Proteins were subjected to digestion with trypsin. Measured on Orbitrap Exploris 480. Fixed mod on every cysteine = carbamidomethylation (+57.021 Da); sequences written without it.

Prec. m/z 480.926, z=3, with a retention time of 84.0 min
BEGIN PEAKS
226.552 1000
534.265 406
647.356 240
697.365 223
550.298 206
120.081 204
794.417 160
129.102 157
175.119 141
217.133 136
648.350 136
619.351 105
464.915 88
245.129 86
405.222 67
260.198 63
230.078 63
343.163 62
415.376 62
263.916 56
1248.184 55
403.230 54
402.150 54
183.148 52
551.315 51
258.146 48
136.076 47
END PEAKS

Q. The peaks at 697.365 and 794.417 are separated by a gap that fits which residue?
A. Subtraction gives 97.052, which matches the residue mass of proline (P) (97.053).

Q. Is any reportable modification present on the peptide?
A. No reportable modification.

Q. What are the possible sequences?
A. RTFELPFFVER
Reliability: 99%

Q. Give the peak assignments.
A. 120.081 [immonium F], 175.119 [y1], 217.133 [int(PF-28)], 245.129 [int(PF)], 403.230 [y3], 405.222 [b3], 534.265 [b4], 550.298 [y4], 619.351 [a5], 647.356 [b5], 697.365 [y5], 794.417 [y6]

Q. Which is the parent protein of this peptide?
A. S9 family peptidase (CBS1_05300, A0ABX5QRZ7), residues 110 to 120.